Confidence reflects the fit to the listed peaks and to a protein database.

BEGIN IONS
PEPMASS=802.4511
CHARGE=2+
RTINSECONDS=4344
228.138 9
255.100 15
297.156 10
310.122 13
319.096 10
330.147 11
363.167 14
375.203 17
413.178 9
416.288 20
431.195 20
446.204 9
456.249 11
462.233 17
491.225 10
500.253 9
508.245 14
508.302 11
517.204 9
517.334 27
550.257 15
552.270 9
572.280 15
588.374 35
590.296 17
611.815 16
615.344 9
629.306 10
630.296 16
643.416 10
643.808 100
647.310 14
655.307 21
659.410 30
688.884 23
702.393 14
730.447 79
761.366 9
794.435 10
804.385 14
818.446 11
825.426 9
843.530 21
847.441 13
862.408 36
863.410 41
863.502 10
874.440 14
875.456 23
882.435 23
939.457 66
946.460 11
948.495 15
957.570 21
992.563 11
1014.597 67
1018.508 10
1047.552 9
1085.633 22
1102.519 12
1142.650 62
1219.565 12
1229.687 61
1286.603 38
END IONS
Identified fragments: y4 416.288, y5 517.334, y6 588.374, y7 659.410, y8 730.447, y9 843.530, y10 957.570, y11 1014.597, y12 1085.633, y13 1142.650, y14 1229.687, y14²⁺ 615.344, y15²⁺ 688.884, b3 228.138, b4 375.203, b5 462.233, b7 590.296, b8 647.310, b9 761.366, b10 874.440, b7-H2O 572.280, b8-H2O 629.306, FSGA internal 363.167
Best hit: GAVFSGAGNIAAATGLVK (99%)
Modified residues: none
Theoretical neutral mass: 1602.8730 Da
Error: +9.2 ppm
Bonds covered: 12 of 17
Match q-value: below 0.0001
Protein match: Beta-synuclein (SNCB, Q16143)
Residues: 68-85
Cleavage: one end was not made by the enzyme
Order taken from the database: G1-V3, G15-K18

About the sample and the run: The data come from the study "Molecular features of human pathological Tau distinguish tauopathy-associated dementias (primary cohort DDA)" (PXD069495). The sample was prepared from Homo sapiens. Sample details: material: cerebral cortex; clinical group: chronic traumatic encephalopathy; extract: sarkosyl-insoluble fraction. The peptides come from proteins digested with trypsin. Data acquired on timsTOF Pro.